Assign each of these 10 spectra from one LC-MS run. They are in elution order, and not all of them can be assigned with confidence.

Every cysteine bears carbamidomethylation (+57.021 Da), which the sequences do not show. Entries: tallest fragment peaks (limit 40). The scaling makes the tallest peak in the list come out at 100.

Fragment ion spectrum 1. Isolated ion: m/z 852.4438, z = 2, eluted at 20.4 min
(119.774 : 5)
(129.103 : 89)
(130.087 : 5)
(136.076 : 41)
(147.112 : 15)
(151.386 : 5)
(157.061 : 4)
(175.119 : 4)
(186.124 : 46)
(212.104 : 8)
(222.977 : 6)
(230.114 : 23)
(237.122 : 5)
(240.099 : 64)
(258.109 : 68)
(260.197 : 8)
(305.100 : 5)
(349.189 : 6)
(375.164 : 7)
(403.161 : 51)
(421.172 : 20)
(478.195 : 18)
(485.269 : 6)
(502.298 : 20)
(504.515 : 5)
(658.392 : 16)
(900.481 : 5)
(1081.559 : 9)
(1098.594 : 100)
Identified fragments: 129.103 -> y1-H2O, 130.087 -> y1-NH3, 136.076 -> Y immonium, 147.112 -> y1, 157.061 -> b2, 186.124 -> int GK, 230.114 -> a3, 240.099 -> b3-H2O, 258.109 -> b3, 260.197 -> y2, 349.189 -> int YGK, 403.161 -> b4-H2O, 421.172 -> b4, 478.195 -> b5, 485.269 -> y4-NH3, 502.298 -> y4, 658.392 -> y6, 900.481 -> y8, 1081.559 -> y10-NH3, 1098.594 -> y10
Likeliest peptide: [Formyl]-GATYGKPTNQGVNQLK
Estimated confidence: very likely
Alternatives: -
Molecular formula: C73H118N22O25 | Monoisotopic mass: 1702.8638 Da | Organism: Sordaria macrospora

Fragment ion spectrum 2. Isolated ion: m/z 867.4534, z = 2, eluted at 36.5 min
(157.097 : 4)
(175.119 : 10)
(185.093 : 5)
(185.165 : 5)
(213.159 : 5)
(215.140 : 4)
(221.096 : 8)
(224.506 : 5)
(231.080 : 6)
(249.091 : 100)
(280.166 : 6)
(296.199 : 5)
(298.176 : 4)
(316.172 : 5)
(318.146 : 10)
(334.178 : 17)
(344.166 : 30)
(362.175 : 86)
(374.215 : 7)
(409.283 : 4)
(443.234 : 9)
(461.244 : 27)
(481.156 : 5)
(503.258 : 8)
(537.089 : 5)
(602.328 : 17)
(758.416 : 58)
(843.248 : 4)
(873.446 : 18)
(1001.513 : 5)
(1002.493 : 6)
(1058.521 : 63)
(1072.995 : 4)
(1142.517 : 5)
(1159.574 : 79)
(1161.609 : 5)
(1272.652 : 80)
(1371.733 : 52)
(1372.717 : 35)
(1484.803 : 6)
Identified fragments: 157.097 -> int GV, 175.119 -> y1, 185.093 -> b2-CH4SO, 185.165 -> int IV-CO, 213.159 -> int IV, 215.140 -> int TI, 221.096 -> a2, 231.080 -> b2-H2O, 249.091 -> b2, 298.176 -> b3-CH4SO, 334.178 -> a3, 344.166 -> b3-H2O, 362.175 -> b3, 374.215 -> y3, 443.234 -> b4-H2O, 461.244 -> b4, 503.258 -> y4, 602.328 -> y5, 758.416 -> y7, 873.446 -> y8, 1001.513 -> y9, 1058.521 -> y10, 1159.574 -> y11, 1272.652 -> y12, 1371.733 -> y13, 1484.803 -> y14
Likeliest peptide: M[Oxidation]TIVLTGQDGVVEQAR picked at isotope +1
Estimated confidence: near certain
Alternatives: -
Molecular formula: C72H125N21O26S | Monoisotopic mass: 1731.8825 Da | Organism: Sordaria macrospora

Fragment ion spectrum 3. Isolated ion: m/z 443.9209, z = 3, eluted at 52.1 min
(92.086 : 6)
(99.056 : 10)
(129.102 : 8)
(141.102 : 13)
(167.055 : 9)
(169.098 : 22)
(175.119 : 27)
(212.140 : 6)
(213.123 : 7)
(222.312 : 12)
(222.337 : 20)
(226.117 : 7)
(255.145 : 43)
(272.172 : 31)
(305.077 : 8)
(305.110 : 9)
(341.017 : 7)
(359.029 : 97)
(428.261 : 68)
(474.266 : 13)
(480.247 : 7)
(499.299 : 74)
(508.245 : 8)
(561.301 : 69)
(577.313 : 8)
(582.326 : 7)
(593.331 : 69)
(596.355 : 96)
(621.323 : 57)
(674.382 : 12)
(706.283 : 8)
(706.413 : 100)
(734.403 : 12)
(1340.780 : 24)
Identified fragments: 141.102 -> int PA-CO, 169.098 -> int PA, 175.119 -> y1, 226.117 -> int PAG, 255.145 -> y2-NH3, 272.172 -> y2, 428.261 -> y4, 499.299 -> y5, 593.331 -> a6, 596.355 -> y6, 621.323 -> b6, 706.413 -> a7, 734.403 -> b7
Likeliest peptide: GSEIVLIPAGVPR + a sodium ion in place of a proton (+21.982 Da) (site open)
Estimated confidence: very likely
Alternatives: -
Organism: Sordaria macrospora

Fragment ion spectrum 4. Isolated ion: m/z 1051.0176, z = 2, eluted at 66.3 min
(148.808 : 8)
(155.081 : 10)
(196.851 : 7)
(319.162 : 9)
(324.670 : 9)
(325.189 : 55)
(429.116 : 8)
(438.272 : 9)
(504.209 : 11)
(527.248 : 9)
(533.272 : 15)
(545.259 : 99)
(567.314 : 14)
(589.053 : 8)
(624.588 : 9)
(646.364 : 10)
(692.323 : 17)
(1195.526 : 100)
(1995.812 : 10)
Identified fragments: 155.081 -> b2, 319.162 -> y3, 325.189 -> int PLN, 438.272 -> int PLNL, 504.209 -> int PNYE, 527.248 -> y5-H2O, 533.272 -> b6-NH3, 545.259 -> y5, 567.314 -> int PLNLE, 646.364 -> b7-NH3, 692.323 -> y6, 1195.526 -> y10
Likeliest peptide: GPAPLNLEIPNYEFPEDGK picked at isotope +1
Estimated confidence: likely
Alternatives: GPAPLN[Deamidated]LEIPNYEFPEDGK - long shot
The 1 Da shift has two readings: isotope or deamidation.
Organism: Sordaria macrospora

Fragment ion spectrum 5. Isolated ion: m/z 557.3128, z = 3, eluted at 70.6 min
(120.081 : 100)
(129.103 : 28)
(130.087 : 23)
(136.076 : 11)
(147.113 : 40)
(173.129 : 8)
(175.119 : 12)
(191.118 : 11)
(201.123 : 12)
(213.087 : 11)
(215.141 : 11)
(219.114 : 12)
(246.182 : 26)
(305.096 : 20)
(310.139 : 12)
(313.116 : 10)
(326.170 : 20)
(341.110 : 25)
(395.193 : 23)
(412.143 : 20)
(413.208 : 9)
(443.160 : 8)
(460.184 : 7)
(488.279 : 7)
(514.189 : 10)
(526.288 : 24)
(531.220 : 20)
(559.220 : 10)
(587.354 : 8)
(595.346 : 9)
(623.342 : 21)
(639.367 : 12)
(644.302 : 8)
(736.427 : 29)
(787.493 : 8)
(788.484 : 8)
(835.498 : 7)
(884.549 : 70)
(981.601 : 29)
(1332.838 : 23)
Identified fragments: 120.081 -> F immonium, 129.103 -> y1-H2O, 130.087 -> y1-NH3, 147.113 -> y1, 173.129 -> int LS-CO, 191.118 -> a2, 201.123 -> int LS, 213.087 -> int PD, 219.114 -> b2, 246.182 -> y2, 310.139 -> int PPD, 326.170 -> int PDL, 413.208 -> int PDLS, 526.288 -> int PDLSL, 559.220 -> b6-NH3, 623.342 -> int PPDLSL, 787.493 -> y7, 884.549 -> y8, 981.601 -> y9
Likeliest peptide: FANN[Deamidated]GALPPDLSLIVK
Estimated confidence: likely
Alternatives: FAN[Deamidated]NGALPPDLSLIVK - long shot
Organism: Sordaria macrospora

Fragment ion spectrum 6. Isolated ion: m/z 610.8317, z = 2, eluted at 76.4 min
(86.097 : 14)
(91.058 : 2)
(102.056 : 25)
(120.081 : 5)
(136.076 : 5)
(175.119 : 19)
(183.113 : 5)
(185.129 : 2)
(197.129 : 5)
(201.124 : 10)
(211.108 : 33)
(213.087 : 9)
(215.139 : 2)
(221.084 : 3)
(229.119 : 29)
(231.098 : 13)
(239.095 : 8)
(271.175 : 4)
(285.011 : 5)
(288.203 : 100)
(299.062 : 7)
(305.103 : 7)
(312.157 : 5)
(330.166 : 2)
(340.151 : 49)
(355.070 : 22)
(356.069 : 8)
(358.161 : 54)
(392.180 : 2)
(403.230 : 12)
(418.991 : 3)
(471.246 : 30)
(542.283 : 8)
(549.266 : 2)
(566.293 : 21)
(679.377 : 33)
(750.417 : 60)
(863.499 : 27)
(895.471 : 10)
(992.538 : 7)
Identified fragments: 86.097 -> L/I immonium, 102.056 -> E immonium, 136.076 -> Y immonium, 175.119 -> y1, 185.129 -> int LA, 201.124 -> a2, 211.108 -> b2-H2O, 213.087 -> int TE-H2O, 229.119 -> b2, 231.098 -> int TE, 271.175 -> y2-NH3, 288.203 -> y2, 330.166 -> a3, 340.151 -> b3-H2O, 358.161 -> b3, 392.180 -> int LYD, 403.230 -> y3, 471.246 -> b4, 542.283 -> b5, 549.266 -> y4-NH3, 566.293 -> y4, 679.377 -> y5, 750.417 -> y6, 863.499 -> y7, 992.538 -> y8
Likeliest peptide: [Formyl]-VTELALYDIR
Estimated confidence: very likely
Alternatives: -
Molecular formula: C55H89N13O18 | Monoisotopic mass: 1219.6449 Da | Organism: Sordaria macrospora

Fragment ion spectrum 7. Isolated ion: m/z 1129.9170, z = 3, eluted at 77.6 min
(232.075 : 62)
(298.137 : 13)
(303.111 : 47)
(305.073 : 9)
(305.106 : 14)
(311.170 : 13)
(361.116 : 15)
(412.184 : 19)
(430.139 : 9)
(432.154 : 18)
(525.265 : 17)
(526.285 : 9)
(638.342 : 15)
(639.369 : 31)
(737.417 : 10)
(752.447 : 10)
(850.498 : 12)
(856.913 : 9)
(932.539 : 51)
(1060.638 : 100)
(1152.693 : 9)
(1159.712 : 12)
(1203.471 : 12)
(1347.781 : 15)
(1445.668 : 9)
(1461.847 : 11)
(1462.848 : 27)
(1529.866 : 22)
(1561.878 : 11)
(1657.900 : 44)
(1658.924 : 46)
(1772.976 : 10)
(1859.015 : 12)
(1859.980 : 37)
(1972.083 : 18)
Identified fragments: 232.075 -> b2, 298.137 -> int PEA, 303.111 -> b3, 311.170 -> int NPV, 361.116 -> int CAE, 412.184 -> int PEAN, 432.154 -> b4, 525.265 -> int PEANI, 526.285 -> int PIVSE, 639.369 -> int PIVSEI, 850.498 -> y7, 1060.638 -> y9, 1159.712 -> y10, 1203.471 -> b11, 1347.781 -> y12, 1561.878 -> y14, 1658.924 -> y15, 1772.976 -> y16
Likeliest peptide: ACAESCPEANILVISNPVN[Deamidated]STVPIVSEIFKK
Estimated confidence: likely
Alternatives: -

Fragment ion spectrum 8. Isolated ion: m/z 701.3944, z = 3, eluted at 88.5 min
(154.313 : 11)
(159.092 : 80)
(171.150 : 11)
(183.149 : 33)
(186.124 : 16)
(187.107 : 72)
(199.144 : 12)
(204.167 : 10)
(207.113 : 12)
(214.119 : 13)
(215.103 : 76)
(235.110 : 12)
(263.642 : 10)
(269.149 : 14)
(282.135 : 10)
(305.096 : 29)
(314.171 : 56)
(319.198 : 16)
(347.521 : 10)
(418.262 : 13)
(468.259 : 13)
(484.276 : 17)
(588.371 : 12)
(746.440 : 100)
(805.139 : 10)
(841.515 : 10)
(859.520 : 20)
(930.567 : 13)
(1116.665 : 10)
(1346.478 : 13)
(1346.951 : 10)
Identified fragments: 159.092 -> W immonium, 171.150 -> int VV-CO, 187.107 -> a2, 199.144 -> int VV, 215.103 -> b2, 314.171 -> b3, 319.198 -> y3, 418.262 -> y4, 468.259 -> int PIWA, 484.276 -> b5, 588.371 -> y6, 746.440 -> y8, 841.515 -> y9-H2O, 859.520 -> y9, 930.567 -> y10
Likeliest peptide: N[Deamidated]VVVAYEPIWAIGTGLVATK
Estimated confidence: very likely
Alternatives: -
Molecular formula: C99H156N22O28 | Monoisotopic mass: 2101.1459 Da | Organism: Sordaria macrospora

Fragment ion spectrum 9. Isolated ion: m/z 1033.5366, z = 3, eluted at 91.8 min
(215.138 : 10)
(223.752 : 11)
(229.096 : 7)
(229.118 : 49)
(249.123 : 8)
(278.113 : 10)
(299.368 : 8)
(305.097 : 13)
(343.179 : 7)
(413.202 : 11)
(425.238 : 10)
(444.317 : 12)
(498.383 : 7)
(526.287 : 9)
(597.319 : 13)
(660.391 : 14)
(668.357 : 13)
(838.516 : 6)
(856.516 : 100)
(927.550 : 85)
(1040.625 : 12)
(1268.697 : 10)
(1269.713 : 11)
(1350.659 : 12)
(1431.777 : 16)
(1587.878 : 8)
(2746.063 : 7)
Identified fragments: 215.138 -> int IT, 229.118 -> b2, 249.123 -> int TF, 278.113 -> int YN, 413.202 -> int PVSE, 425.238 -> b4-H2O, 444.317 -> y4, 526.287 -> int PVSEL, 597.319 -> int PVSELA, 660.391 -> y6, 838.516 -> y8-H2O, 856.516 -> y8, 927.550 -> y9, 1040.625 -> y10, 1268.697 -> y12, 1431.777 -> y13, 1587.878 -> y15
Likeliest peptide: EVITFETVEEFWGVYNNIAPVSELALK picked at isotope +1
Estimated confidence: very likely
Alternatives: -
Molecular formula: C145H217N31O44 | Monoisotopic mass: 3096.5696 Da | Organism: Sordaria macrospora

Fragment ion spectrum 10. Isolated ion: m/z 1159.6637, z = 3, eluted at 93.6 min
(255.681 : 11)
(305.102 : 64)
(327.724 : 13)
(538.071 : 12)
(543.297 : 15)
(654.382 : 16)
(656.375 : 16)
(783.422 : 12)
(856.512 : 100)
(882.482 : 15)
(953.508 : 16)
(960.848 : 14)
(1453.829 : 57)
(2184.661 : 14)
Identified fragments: 654.382 -> b7, 656.375 -> int PNAFIL, 783.422 -> b8, 856.512 -> y8, 882.482 -> b9, 1453.829 -> y14
Likeliest peptide: GLIEVAAEVAPNAFILVISNPVNSTVPISAEVLK picked at isotope +2
Estimated confidence: toss-up
Alternatives: -

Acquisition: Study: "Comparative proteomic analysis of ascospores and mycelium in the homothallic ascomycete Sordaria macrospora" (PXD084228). Biological source: Sordaria macrospora. For digestion, trypsin was used. The measurements used Q Exactive HF as the mass spectrometer and HCD for fragmentation.